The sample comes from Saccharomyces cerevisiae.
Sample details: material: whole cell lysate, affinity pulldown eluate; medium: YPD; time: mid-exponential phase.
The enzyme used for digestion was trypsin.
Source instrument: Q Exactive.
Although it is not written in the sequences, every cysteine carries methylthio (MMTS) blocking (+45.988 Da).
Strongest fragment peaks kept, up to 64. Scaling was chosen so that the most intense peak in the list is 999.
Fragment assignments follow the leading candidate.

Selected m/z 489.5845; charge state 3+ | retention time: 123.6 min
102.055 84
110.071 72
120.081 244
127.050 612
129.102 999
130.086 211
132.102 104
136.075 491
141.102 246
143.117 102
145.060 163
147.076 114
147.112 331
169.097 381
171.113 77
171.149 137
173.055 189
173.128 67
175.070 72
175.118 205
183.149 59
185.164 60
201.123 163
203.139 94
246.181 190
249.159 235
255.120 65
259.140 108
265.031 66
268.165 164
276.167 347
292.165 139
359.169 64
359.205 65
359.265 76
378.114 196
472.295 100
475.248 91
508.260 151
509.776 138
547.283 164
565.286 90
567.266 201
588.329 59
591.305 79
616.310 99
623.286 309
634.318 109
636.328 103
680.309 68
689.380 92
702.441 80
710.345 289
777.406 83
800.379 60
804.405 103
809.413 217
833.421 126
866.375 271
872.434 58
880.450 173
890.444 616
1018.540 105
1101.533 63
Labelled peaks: y1 = 147.112 | y2 = 246.181 | y3 = 359.265 | y4 = 508.260 | y5 = 623.286 | y7 = 833.421 | y8 = 890.444 | y9 = 1018.540 | y9++ = 509.776 | y10++ = 591.305 | b2 = 173.055 | b6 = 634.318 | y1-H2O = 129.102 | y1-NH3 = 130.086 | y8-H2O = 872.434 | b6-H2O = 616.310 | a2 = 145.060 | int. GPI = 268.165 | int. IDC = 378.114 | Imm-Y = 136.075
Suggested sequence: GDLYKGPIDCLVK, 99%
Chemical formula: C65H107N15O19S2
Cleavages seen: 10 of 12
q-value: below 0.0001
Protein: Mitochondrial oxaloacetate transport protein (OAC1, P32332)
Location: 262-274
Species: Saccharomyces cerevisiae
Precursor neutral mass: 1465.732 Da